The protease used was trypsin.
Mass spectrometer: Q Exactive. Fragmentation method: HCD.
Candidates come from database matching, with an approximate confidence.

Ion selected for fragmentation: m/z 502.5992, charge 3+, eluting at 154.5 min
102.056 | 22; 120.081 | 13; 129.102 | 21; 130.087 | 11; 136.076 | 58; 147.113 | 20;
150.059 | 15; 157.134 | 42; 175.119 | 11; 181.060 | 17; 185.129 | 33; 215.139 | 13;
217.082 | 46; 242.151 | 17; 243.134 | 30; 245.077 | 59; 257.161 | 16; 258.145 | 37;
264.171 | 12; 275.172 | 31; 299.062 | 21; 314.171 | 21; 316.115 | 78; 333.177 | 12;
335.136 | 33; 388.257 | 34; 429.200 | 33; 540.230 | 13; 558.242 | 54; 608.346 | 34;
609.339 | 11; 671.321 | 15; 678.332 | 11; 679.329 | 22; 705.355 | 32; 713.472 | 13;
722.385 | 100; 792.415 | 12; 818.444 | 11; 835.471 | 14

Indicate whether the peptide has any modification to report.
None to report.

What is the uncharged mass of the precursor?
1504.776 Da [(m/z − 1.00728) × 3].

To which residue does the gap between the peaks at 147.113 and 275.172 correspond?
The step is 128.059; glutamine (Q) has residue mass 128.059 and matches it.

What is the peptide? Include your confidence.
1. DEALELINGYIQK: firm

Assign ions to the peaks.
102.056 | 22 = imm. E; 120.081 | 13 = unknown; 129.102 | 21 = y1-H2O; 130.087 | 11 = y1-NH3; 136.076 | 58 = imm. Y; 147.113 | 20 = y1;
150.059 | 15 = unknown; 157.134 | 42 = AL-CO internal; 175.119 | 11 = unknown; 181.060 | 17 = unknown; 185.129 | 33 = AL internal; 215.139 | 13 = LE-CO internal;
217.082 | 46 = a2; 242.151 | 17 = IQ internal; 243.134 | 30 = LE internal; 245.077 | 59 = b2; 257.161 | 16 = y2-H2O; 258.145 | 37 = y2-NH3;
264.171 | 12 = unknown; 275.172 | 31 = y2; 299.062 | 21 = unknown; 314.171 | 21 = EAL internal; 316.115 | 78 = b3; 333.177 | 12 = unknown;
335.136 | 33 = NGY internal; 388.257 | 34 = y3; 429.200 | 33 = b4; 540.230 | 13 = b5-H2O; 558.242 | 54 = b5; 608.346 | 34 = y5;
609.339 | 11 = unknown; 671.321 | 15 = b6; 678.332 | 11 = unknown; 679.329 | 22 = unknown; 705.355 | 32 = y6-NH3; 713.472 | 13 = unknown;
722.385 | 100 = y6; 792.415 | 12 = unknown; 818.444 | 11 = y7-NH3; 835.471 | 14 = y7

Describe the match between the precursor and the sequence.
The expected m/z is 502.5997, making the error -1.0 ppm.

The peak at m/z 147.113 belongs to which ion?
At m/z 147.113: y1, corresponding to the last residue (K), charge 1+.